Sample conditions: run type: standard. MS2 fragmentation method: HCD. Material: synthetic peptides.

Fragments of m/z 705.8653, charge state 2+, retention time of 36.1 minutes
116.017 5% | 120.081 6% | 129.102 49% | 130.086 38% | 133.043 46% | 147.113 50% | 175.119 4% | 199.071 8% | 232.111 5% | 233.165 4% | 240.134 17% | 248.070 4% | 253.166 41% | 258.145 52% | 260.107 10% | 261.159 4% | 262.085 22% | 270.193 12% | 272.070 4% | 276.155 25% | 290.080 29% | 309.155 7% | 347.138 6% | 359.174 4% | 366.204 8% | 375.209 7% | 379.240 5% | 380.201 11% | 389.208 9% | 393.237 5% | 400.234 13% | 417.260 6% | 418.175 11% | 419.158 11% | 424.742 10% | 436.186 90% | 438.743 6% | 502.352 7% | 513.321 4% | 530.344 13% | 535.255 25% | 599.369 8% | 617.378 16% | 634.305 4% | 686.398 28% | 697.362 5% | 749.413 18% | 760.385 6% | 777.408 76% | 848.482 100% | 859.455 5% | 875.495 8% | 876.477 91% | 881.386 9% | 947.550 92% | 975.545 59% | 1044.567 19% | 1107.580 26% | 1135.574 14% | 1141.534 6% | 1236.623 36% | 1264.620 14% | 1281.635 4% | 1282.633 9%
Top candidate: LRFLSC[+57.0215]VVC[+57.0215]EK
Estimated confidence: 99%
PTMs: carbamidomethylation on C6 and carbamidomethylation on C9
Molecular formula: C61H103N17O17S2
Precursor error: +0.1 ppm
Share of listed intensity explained: 89%
Backbone bonds with an ion: 9 of 10
Neutral mass: 1409.716 Da
What each peak is: 147.11 y1, 276.16 y2, 436.19 y3, 535.26 y4, 881.39 y7, 1141.53 y9, 270.19 b2, 417.26 b3, 530.34 b4, 617.38 b5, 777.41 b6, 389.21 b6^2+, 876.48 b7, 438.74 b7^2+, 975.55 b8, 1135.57 b9, 1264.62 b10, 129.10 y1-H2O, 130.09 y1-NH3, 258.15 y2-H2O, 418.18 y3-H2O, 419.16 y3-NH3, 309.16 y5-NH3^2+, 253.17 b2-NH3, 400.23 b3-NH3, 513.32 b4-NH3, 599.37 b5-H2O, 760.39 b6-NH3, 380.20 b6-H2O^2+, 859.46 b7-NH3, 502.35 a4, 749.41 a6, 848.48 a7, 947.55 a8, 1107.58 a9, 1236.62 a10, 232.11 int. C[+57.0215]V-CO, 233.17 int. FL-CO, 248.07 int. SC[+57.0215], 260.11 int. C[+57.0215]V, 261.16 int. FL, 262.09 int. C[+57.0215]E-CO, 272.07 int. C[+57.0215]E-H2O, 290.08 int. C[+57.0215]E, 347.14 int. SC[+57.0215]V, 359.17 int. C[+57.0215]VV, 120.08 imm(F), 133.04 imm(C(cam))